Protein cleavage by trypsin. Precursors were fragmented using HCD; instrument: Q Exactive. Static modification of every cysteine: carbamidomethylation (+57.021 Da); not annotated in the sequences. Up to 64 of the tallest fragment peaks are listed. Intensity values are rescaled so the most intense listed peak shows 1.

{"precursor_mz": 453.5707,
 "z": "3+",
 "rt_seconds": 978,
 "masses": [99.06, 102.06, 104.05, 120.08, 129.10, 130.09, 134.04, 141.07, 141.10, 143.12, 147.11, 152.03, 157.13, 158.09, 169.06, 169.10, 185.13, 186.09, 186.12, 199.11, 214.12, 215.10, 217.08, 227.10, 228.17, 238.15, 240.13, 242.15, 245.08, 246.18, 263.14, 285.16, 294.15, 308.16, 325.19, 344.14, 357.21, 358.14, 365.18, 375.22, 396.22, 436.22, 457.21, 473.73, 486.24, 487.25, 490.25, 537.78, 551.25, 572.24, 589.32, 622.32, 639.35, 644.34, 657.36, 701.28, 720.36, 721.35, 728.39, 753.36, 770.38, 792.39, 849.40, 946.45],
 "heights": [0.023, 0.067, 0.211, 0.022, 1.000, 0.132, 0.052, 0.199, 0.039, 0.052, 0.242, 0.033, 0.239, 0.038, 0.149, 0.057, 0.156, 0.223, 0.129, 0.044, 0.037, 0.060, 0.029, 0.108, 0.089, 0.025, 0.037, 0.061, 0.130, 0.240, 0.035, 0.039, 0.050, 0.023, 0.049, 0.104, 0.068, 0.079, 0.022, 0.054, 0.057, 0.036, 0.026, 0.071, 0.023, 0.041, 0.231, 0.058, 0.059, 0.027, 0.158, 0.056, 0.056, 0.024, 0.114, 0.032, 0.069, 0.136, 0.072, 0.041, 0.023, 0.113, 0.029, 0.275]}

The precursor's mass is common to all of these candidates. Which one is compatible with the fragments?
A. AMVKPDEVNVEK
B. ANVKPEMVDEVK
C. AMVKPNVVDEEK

Answer: B

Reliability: high, 99%
Interpreted peaks:
| m/z | ion |
|---|---|
| 129.10 | y1-H2O |
| 946.45 | y8 |
| 147.11 | y1 |
| 246.18 | y2 |
| 490.25 | y4 |
| 186.09 | b2 |
| 104.05 | immonium M |
| 589.32 | y5 |
| 169.06 | b2-NH3 |
| 130.09 | y1-NH3 |
| 245.08 | int DE |
| 186.12 | int NV-CO |
| 227.10 | int PE |
| 344.14 | int VDE |
| 228.17 | y2-H2O |
| 358.14 | int PEM |
| 473.73 | y8(2+) |
| 720.36 | y6 |
| 357.21 | y3-H2O |
| 102.06 | immonium E |
| 215.10 | int VD |
| 537.78 | y9(2+) |
| 396.22 | b4-NH3 |
| 639.35 | b6 |
| 622.32 | b6-NH3 |
| 375.22 | y3 |
| 199.11 | int PE-CO |
| 753.36 | b7-NH3 |
| 285.16 | b3 |
| 158.09 | a2 |
| 214.12 | int NV |
| 701.28 | int PEMVDE |
| 217.08 | int DE-CO |
| 849.40 | y7 |
| 572.24 | int PEMVD |
| 457.21 | int PEMV |
| 644.34 | y11(2+) |
| 486.24 | int KPEM |
| 770.38 | b7 |